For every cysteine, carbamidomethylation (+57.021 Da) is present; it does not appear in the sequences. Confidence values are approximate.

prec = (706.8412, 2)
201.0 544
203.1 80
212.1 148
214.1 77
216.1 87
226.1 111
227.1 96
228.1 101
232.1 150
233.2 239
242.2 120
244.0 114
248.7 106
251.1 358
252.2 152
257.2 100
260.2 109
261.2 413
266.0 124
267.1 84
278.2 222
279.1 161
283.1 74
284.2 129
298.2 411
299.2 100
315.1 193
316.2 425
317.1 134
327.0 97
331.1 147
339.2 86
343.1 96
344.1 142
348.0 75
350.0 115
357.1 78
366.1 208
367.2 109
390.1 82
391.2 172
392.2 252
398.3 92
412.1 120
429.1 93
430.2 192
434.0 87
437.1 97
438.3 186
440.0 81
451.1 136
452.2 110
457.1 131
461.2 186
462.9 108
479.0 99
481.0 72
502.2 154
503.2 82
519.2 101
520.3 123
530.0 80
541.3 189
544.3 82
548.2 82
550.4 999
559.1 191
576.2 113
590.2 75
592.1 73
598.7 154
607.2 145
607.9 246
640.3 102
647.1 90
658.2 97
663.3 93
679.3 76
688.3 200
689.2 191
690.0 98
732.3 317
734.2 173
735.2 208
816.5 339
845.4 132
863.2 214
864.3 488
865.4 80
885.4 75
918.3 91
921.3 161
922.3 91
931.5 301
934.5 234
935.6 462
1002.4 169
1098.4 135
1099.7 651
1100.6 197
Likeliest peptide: LSDYAESQQLMK
Conf.: confident
Competing matches: none close
Theoretical neutral mass: 1411.6653 Da | Error: +1.8 ppm | Intensity explained: 21% | Bond coverage: 8 of 11 | Species: Bacillus subtilis | Neutral mass: 1411.668 Da | Residues whose order the peaks leave open: L1-S2, S7-Q8, M11-K12
Peak labels: 550.4 = b5, 201.0 = b2, 316.2 = b3, 298.2 = b3-H2O, 934.5 = y8, 278.2 = y2, 461.2 = b4-H2O, 391.2 = y3, 451.1 = a4, 260.2 = y2-H2O, 519.2 = y4, 679.3 = b6

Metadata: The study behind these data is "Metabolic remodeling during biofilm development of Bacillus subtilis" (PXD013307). Biological source: Bacillus subtilis subsp. subtilis NCIB 3610 = ATCC 6051 = DSM 10. Conditions of this sample: strain: NCIB 3610; material: pellicle biofilm cells; time: 32 h. The protease used was trypsin. Fragment ions were generated by HCD. MS2 resolution: low (0.5 m/z tolerance).